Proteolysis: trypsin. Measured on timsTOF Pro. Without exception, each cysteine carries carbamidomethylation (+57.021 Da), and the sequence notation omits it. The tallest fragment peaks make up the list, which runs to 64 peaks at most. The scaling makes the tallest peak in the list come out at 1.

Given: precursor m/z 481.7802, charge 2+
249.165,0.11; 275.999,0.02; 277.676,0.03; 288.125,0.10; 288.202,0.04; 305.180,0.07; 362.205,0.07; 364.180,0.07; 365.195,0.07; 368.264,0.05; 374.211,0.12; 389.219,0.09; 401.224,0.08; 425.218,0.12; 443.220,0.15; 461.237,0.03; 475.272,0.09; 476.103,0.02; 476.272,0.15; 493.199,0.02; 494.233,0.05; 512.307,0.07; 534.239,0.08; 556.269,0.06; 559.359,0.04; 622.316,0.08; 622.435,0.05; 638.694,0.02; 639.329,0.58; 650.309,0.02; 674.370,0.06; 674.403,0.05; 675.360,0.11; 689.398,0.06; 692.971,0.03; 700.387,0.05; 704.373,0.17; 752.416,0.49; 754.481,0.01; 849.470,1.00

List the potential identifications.
LPLYSLEK
Posterior probability: 98%
Next best: -

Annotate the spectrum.
849.47 is y7, 639.33 is y5, 752.42 is y6, 476.27 is y4, 622.32 is y5-NH3, 461.24 is int(PLYS)

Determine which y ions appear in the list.
y4, y5, y6 and y7.

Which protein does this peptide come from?
3-hydroxy-3-methylglutaryl-coenzyme A reductase 2 (HMG2, P12684), residues 626 to 633.

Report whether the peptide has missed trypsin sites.
Missed sites: 0.